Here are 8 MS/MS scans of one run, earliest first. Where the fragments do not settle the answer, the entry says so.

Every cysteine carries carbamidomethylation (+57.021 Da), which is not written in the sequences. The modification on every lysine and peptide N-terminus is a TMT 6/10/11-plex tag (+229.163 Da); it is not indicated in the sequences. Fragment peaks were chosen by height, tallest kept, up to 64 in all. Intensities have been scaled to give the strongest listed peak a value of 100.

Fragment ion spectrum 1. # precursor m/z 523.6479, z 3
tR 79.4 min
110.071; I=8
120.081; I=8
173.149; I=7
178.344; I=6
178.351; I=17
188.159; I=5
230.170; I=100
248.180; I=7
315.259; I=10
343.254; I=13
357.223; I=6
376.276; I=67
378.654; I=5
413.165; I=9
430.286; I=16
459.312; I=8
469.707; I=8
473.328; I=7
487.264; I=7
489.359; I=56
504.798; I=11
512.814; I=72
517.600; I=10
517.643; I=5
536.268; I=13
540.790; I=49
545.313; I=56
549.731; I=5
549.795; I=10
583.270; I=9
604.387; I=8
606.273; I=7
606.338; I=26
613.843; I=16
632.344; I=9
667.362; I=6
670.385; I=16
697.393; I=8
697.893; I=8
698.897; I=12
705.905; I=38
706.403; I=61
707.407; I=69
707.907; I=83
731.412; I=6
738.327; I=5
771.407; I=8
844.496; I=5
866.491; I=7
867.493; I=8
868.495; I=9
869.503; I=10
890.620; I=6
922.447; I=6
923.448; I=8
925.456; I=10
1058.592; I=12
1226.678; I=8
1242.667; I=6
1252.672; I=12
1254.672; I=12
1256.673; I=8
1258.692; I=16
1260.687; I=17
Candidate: ISDSVLVDIK with a sodium ion in place of a proton (+21.982 Da); the site is not settled 90%
Protein's organism: Homo sapiens
Precursor neutral mass: 1567.922 Da
Peak labels:
y1: 376.28
y2: 489.36
y7++: 512.81
y9: 1226.68
y9++: 613.84
b1: 343.25
b2: 430.29
b3: 545.31
b4: 632.34
b5: 731.41
b6: 844.50
a1: 315.26
precursor-H2O+++: 517.64
intact tag: 230.17

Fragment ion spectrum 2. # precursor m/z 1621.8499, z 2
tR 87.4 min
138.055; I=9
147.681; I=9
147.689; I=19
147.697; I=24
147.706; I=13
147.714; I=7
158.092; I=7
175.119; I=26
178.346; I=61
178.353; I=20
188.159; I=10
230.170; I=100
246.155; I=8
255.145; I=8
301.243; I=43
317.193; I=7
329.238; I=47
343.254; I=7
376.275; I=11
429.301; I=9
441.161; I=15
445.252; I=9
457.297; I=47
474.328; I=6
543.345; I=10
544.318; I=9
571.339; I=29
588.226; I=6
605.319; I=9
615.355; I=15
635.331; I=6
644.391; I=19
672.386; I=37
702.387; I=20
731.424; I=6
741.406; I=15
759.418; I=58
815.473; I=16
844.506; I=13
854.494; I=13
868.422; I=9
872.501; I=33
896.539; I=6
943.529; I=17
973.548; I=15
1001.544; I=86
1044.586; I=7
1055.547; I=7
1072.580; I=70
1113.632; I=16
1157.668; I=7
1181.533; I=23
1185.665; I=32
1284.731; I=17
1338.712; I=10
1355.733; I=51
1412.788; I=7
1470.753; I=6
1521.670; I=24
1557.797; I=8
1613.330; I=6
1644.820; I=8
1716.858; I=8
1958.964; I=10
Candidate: VQNTSLEAIVQNASSDNQGIQLSAVQAAR as its M+1 isotope 95%
Chemical formula: C132[13C]4H230N41[15N]O49
Theoretical neutral mass: 3240.6901 Da
Matched intensity: 75%
Backbone bonds with an ion: 25 of 28
Precursor neutral mass: 3241.685 Da (M+1 peak)
Order not shown by the fragments: N12-A13, N17-Q18, G19-I20
Peak labels:
y1: 175.12
y2: 246.16
y3: 317.19
y4: 445.25
y5: 544.32
y6: 615.36
y7: 702.39
y8: 815.47
y9: 943.53
y11: 1113.63
y13: 1355.73
y14: 1470.75
y15: 1557.80
y16: 1644.82
b1: 329.24
b2: 457.30
b3: 571.34
b4: 672.39
b5: 759.42
b6: 872.50
b7: 1001.54
b8: 1072.58
b9: 1185.67
b10: 1284.73
b11: 1412.79
y1-NH3: 158.09
y13-NH3: 1338.71
b5-H2O: 741.41
b6-H2O: 854.49
b8-NH3: 1055.55
a1: 301.24
a2: 429.30
a3: 543.35
a4: 644.39
a5: 731.42
a6: 844.51
a7: 973.55
a8: 1044.59
a9: 1157.67
intact tag: 230.17

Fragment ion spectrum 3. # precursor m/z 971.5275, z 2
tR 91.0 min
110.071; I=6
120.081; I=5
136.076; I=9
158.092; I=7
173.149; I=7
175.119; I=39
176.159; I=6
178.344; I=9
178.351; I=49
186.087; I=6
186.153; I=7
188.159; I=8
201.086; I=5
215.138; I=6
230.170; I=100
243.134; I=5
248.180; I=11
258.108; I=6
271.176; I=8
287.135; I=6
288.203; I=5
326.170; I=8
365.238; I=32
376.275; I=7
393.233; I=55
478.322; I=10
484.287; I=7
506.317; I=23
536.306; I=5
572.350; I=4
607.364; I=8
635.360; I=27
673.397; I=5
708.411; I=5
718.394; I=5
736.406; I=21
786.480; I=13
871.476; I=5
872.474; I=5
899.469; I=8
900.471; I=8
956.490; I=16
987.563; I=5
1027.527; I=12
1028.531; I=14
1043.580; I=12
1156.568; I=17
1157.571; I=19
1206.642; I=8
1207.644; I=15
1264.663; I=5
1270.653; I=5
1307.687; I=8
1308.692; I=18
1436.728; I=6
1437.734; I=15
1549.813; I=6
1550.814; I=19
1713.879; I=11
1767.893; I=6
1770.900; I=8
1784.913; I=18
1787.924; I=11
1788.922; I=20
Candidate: YLETYGAELTANVLR 99%
Chemical formula: C85[13C]4H141N20[15N]O27
Theoretical neutral mass: 1941.0410 Da
Matched intensity: 66%
Backbone bonds with an ion: 12 of 14
Protein's organism: Homo sapiens
Precursor neutral mass: 1941.040 Da
Order not shown by the fragments: A11-V13
Peak labels:
y1: 175.12
y2: 288.20
y5: 572.35
y6: 673.40
y7: 786.48
y10: 1043.58
y11: 1206.64
y12: 1307.69
y13: 1436.73
y14: 1549.81
b1: 393.23
b2: 506.32
b3: 635.36
b4: 736.41
b5: 899.47
b6: 956.49
b7: 1027.53
b8: 1156.57
y1-NH3: 158.09
y2-NH3: 271.18
y4-NH3: 484.29
b4-H2O: 718.39
a1: 365.24
a2: 478.32
a3: 607.36
a4: 708.41
a5: 871.48
internal-AN: 186.09
internal-AE: 201.09
internal-LT: 215.14
internal-LE: 243.13
internal-GAE: 258.11
internal-TAN: 287.14
Y immonium: 136.08
intact tag: 230.17
a5 M+1: 872.47
b5 M+1: 900.47
b7 M+1: 1028.53
b8 M+1: 1157.57

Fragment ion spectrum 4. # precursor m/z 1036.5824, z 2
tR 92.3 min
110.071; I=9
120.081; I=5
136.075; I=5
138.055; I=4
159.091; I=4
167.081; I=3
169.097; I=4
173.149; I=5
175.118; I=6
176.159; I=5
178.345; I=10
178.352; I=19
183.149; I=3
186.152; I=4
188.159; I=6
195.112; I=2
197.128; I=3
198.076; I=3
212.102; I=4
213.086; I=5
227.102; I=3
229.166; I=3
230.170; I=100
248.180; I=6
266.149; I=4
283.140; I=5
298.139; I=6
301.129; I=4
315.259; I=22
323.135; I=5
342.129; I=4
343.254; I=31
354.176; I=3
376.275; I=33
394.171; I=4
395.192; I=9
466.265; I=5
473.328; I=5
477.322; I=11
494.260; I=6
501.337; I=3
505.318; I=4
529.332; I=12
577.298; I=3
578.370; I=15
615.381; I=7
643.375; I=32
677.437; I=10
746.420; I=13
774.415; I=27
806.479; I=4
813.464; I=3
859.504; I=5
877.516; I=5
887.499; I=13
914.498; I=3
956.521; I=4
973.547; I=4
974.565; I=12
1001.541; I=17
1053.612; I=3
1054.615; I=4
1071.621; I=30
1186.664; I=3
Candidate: IWNMLNPPAEVTTK 99%
Chemical formula: C89[13C]8H156N20[15N]2O25S
Theoretical neutral mass: 2071.1542 Da
Matched intensity: 73%
Backbone bonds with an ion: 13 of 13
Protein's organism: Homo sapiens
Precursor neutral mass: 2071.150 Da
Order not shown by the fragments: none
Peak labels:
y1: 376.28
y2: 477.32
y3: 578.37
y4: 677.44
y5: 806.48
y6: 877.52
y7: 974.57
y8: 1071.62
b1: 343.25
b2: 529.33
b3: 643.38
b4: 774.42
b5: 887.50
b6: 1001.54
y6-H2O: 859.50
y8-H2O: 1053.61
a1: 315.26
a2: 501.34
a3: 615.38
a4: 746.42
a6: 973.55
internal-PA: 169.10
internal-PP: 195.11
internal-NP: 212.10
internal-PPA: 266.15
internal-PAE: 298.14
internal-WN: 301.13
internal-PPAE: 395.19
internal-PPAEV: 494.26
W immonium: 159.09
intact tag: 230.17

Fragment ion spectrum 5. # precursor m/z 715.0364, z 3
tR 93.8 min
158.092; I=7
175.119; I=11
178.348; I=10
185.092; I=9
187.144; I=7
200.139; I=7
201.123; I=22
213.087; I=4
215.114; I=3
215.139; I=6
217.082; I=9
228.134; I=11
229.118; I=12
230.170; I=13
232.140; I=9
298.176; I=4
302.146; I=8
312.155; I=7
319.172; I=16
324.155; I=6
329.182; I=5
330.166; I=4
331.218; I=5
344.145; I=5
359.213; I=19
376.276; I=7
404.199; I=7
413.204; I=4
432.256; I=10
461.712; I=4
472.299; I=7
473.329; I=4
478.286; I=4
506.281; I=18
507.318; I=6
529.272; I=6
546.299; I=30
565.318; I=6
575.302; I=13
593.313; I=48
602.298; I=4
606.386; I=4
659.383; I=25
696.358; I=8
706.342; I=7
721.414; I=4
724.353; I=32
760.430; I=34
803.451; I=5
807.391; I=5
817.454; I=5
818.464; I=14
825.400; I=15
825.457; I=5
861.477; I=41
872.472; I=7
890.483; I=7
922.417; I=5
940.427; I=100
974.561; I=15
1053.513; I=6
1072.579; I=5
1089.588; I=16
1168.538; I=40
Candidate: EFSMTDIDLTTLNISGR as its M+1 isotope 99%
Chemical formula: C89[13C]4H153N22[15N]O32S
Theoretical neutral mass: 2141.0877 Da
Matched intensity: 84%
Backbone bonds with an ion: 16 of 16
Precursor neutral mass: 2142.087 Da (M+1 peak)
Order not shown by the fragments: none
Peak labels:
y1: 175.12
y2: 232.14
y3: 319.17
y4: 432.26
y5: 546.30
y6: 659.38
y7: 760.43
y8: 861.48
y9: 974.56
y10: 1089.59
b1: 359.21
b2: 506.28
b3: 593.31
b4: 724.35
b5: 825.40
b6: 940.43
b7: 1053.51
b8: 1168.54
y1-NH3: 158.09
y2-NH3: 215.11
y3-NH3: 302.15
y5-NH3: 529.27
b3-H2O: 575.30
b4-H2O: 706.34
b5-H2O: 807.39
b6-H2O: 922.42
a1: 331.22
a2: 478.29
a3: 565.32
a4: 696.36
internal-LT-CO: 187.14
internal-LN-CO: 200.14
internal-IS: 201.12
internal-LT: 215.14
internal-TD: 217.08
internal-LN: 228.13
internal-DI: 229.12
internal-TDI-H2O: 312.16
internal-TLN: 329.18
internal-TDI: 330.17
internal-DID: 344.15
intact tag: 230.17

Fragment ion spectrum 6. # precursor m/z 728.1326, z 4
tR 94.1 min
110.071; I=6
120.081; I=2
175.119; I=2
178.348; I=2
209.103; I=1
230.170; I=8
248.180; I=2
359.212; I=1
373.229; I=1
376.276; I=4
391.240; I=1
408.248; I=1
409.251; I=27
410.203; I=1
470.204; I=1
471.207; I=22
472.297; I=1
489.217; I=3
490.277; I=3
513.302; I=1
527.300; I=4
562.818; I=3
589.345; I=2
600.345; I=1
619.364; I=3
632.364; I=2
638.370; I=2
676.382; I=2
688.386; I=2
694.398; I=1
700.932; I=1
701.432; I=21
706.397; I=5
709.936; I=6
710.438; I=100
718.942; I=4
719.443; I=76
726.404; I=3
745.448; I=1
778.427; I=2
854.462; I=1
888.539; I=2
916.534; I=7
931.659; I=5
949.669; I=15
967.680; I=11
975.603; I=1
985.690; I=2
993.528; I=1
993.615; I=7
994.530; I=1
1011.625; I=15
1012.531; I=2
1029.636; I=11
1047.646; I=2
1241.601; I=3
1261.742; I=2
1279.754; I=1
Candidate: ELFSPLHALNFGIGGDGTQHVLW[Oxidation]R 40%; else none of these 60%
Precursor neutral mass: 2908.501 Da
Peak labels:
y1: 175.12
y3: 490.28
y4: 589.35
y5: 726.40
y6: 854.46
y8: 1012.53
y11: 1241.60
b1: 359.21
b2: 472.30
b3: 619.36
b4: 706.40
b6: 916.53
b7++: 527.30
b8++: 562.82
b10++: 676.38
b12++: 778.43
y8-H2O: 994.53
b4-H2O: 688.39
a6: 888.54
H immonium: 110.07
F immonium: 120.08
intact tag: 230.17

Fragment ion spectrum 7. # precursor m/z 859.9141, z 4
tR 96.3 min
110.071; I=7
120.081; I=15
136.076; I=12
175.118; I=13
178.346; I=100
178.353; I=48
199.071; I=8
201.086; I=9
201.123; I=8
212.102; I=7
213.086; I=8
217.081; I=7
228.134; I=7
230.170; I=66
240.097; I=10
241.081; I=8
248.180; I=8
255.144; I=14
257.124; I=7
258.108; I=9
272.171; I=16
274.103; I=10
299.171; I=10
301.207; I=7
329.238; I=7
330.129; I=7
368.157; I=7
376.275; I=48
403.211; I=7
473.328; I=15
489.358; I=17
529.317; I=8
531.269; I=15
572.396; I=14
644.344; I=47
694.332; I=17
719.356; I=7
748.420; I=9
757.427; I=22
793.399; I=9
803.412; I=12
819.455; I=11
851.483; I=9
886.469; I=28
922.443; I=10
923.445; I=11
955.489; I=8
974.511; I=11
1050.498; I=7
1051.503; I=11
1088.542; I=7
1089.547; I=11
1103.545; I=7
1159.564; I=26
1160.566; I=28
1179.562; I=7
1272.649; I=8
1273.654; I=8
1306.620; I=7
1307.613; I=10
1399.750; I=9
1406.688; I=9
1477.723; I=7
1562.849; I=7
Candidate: VAEDLESEGLMAEEVQAVQQ[Deamidated]QEVYGAMPR 60%; else VAEDLESEGLMAEEVQAVQ[Deamidated]QQEVYGAMPR 15%; else VAEDLESEGLMAEEVQAVQQQ[Deamidated]EVYGAMPR 15%; else VAEDLESEGLMAEEVQ[Deamidated]AVQQQEVYGAMPR 5%
Protein's organism: Mus musculus
Precursor neutral mass: 3435.627 Da
Peak labels (top candidate):
y1: 175.12
y2: 272.17
y3: 403.21
y5: 531.27
y6: 694.33
y7: 793.40
y8: 922.44
y9: 1050.50
y11: 1307.61
b1: 329.24
b3: 529.32
b4: 644.34
b5: 757.43
b6: 886.47
b9: 1159.56
b10: 1272.65
y2-NH3: 255.14
b7-H2O: 955.49
internal-SEG: 274.10
internal-VQA: 299.17
internal-AEE: 330.13
Y immonium: 136.08
intact tag: 230.17
y8 M+1: 923.45
b9 M+1: 1160.57
b10 M+1: 1273.65

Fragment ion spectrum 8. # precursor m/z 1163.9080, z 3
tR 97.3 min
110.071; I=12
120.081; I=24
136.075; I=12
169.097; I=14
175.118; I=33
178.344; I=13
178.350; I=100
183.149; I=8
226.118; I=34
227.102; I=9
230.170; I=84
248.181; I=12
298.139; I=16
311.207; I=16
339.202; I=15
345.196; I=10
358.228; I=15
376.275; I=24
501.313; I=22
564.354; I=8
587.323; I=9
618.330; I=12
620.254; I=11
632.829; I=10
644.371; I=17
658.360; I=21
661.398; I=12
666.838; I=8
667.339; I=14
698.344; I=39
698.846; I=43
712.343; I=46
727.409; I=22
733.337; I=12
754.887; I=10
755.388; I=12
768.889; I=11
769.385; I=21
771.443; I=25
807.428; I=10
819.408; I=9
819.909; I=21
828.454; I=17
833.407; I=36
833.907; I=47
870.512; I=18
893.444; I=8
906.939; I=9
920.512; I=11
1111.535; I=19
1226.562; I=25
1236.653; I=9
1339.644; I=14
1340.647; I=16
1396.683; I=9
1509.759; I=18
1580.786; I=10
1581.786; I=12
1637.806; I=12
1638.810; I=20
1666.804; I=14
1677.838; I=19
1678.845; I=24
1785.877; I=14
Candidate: QFRPPMGGYCIEFPAGLIDD[Dehydrated]GETPEAAALR 80%; else QFRPPMGGYCIEFPAGLIDDGE[Dehydrated]TPEAAALR 5%; else none of these 15%
Protein's organism: Homo sapiens
Precursor neutral mass: 3488.702 Da
Peak labels (top candidate):
y1: 175.12
y5: 501.31
y7: 727.41
y8: 828.45
y11: 1111.54
y12: 1226.56
y13: 1339.64
y15: 1509.76
y16: 1580.79
y17: 1677.84
b1: 358.23
b3: 661.40
b10++: 712.34
b11++: 768.89
b12++: 833.41
b13++: 906.94
b3-NH3: 644.37
internal-PAG: 226.12
internal-PEA: 298.14
internal-PAGL: 339.20
F immonium: 120.08
Y immonium: 136.08
intact tag: 230.17
b11++ M+1: 769.39
b12++ M+1: 833.91
y13 M+1: 1340.65
y16 M+1: 1581.79
y17 M+1: 1678.85

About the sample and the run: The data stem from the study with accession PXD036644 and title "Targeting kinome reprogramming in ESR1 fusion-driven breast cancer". Organisms in this study: Homo sapiens and Mus musculus. Recorded for this sample: material: patient-derived xenograft tumor; clinical group: ER-positive breast cancer; fraction: 05. The digestion used trypsin. For these measurements the instrument was LTQ Orbitrap and fragmentation was done by HCD.